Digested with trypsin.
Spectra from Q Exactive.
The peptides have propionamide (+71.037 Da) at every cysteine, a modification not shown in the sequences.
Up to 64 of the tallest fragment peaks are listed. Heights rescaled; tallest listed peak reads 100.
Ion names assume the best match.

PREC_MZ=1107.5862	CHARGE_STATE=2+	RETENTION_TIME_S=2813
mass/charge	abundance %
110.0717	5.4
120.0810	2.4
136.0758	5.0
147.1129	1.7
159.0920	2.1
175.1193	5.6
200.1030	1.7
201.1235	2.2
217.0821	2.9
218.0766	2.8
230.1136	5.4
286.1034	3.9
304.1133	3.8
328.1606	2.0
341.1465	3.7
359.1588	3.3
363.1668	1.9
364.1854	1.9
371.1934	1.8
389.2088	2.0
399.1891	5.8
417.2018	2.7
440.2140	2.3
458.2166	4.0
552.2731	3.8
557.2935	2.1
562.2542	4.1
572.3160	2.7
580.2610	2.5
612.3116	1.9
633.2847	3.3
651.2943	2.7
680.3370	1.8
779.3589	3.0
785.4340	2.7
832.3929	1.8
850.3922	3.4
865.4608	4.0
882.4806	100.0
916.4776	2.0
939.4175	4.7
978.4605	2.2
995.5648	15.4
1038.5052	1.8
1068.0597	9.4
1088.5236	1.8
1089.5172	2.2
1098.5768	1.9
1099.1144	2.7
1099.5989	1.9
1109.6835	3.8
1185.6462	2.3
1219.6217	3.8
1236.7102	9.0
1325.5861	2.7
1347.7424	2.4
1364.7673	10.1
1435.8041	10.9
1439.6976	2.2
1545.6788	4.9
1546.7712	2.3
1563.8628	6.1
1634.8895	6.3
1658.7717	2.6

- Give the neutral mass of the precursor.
  (m/z − 1.00728) × 2 = 2213.158 Da.

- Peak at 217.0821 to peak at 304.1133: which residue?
  The distance between the peaks is 87.0312, which fits the residue mass of serine (S), 87.0320.

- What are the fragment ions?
  175.1193 y1 +R, 572.3160 y5, 785.4340 y8 +GGV, 882.4806 y9 +P, 995.5648 y10 +I, 1236.7102 y12 +QL, 1364.7673 y13 +Q, 1435.8041 y14 +A, 1563.8628 y15 +Q, 1634.8895 y16 +A, 217.0821 b2 +SE, 304.1133 b3 +S, 417.2018 b4 +L, 580.2610 b5 +Y, 651.2943 b6 +A, 779.3589 b7 +Q, 850.3922 b8 +A, 978.4605 b9 +Q, 865.4608 y9-NH3, 1347.7424 y13-NH3, 286.1034 b3-H2O, 399.1891 b4-H2O, 562.2542 b5-H2O, 633.2847 b6-H2O, 832.3929 b8-H2O, 1098.5768 p-H2O^2, 200.1030 int. AQ, 201.1235 int. SL, 328.1606 int. QAQ, 363.1668 int. YAQ, 364.1854 int. SLY, 136.0758 immonium Y

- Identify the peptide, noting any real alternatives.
  SESLYAQAQQLIPGGVNSPVR
Confidence: high

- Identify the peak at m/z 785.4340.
  mz=785.4340; ion=y8; description=the last 8 residues (GGVNSPVR), charge 1+

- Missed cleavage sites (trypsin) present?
  None present.

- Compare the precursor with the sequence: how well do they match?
  The m/z should be 1107.5793 in theory, so the error is +6.2 ppm.